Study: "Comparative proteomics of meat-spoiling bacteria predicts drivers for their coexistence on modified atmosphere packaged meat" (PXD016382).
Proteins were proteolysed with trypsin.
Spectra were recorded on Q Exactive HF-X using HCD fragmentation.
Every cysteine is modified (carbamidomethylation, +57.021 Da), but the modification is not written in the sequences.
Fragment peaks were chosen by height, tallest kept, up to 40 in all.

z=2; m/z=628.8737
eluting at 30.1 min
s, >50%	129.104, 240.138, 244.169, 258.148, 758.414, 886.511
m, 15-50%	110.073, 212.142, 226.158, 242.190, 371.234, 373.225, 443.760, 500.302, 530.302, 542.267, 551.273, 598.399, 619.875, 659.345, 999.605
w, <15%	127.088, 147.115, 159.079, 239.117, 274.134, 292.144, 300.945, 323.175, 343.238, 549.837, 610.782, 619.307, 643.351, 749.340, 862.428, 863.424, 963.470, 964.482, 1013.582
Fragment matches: [(147.115, "y1"), (244.169, "y2"), (530.302, "y5"), (659.345, "y6"), (758.414, "y7"), (886.511, "y8"), (443.760, "y8++"), (999.605, "y9"), (500.302, "y9++"), (549.837, "y10++"), (159.079, "b2"), (258.148, "b3"), (371.234, "b4"), (598.399, "b6"), (1013.582, "b10"), (129.104, "y1-H2O"), (226.158, "y2-H2O"), (240.138, "b3-H2O"), (343.238, "a4"), (242.190, "internal-IK")]
Candidate peptides:
- GTVIKVEGTQPK (prob. 0.99)
Formula: C55H97N15O18; Explained intensity: 73%; Observed mass: 1255.733 Da